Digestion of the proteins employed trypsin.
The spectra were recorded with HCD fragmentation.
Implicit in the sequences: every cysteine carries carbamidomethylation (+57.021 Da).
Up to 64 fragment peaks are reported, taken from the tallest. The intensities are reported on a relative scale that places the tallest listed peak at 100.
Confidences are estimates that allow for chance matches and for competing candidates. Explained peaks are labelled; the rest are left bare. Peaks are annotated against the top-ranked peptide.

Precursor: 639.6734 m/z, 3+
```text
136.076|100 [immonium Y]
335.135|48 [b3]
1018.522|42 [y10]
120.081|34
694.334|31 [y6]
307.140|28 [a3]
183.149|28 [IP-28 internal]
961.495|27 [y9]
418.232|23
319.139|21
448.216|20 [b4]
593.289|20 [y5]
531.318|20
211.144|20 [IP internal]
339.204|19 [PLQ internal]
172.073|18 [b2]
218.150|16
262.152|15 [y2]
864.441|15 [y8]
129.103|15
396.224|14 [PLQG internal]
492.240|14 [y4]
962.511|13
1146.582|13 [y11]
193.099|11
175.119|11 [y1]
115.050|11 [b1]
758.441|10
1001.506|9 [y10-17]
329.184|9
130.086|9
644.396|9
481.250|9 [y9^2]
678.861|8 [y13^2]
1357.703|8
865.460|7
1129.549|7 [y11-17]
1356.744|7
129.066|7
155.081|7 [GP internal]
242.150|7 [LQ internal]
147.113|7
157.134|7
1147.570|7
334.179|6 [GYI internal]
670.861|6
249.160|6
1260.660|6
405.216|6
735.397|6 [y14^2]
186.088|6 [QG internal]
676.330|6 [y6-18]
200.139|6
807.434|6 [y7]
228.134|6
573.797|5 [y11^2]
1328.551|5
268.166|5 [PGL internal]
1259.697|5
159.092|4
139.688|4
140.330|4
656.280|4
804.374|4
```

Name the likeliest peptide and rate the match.
1. (carb)-AGYIIPLQGPGLTTTESR (confidence 0.85)
2. none of these (confidence 0.15)

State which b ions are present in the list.
b1, b2, b3 and b4.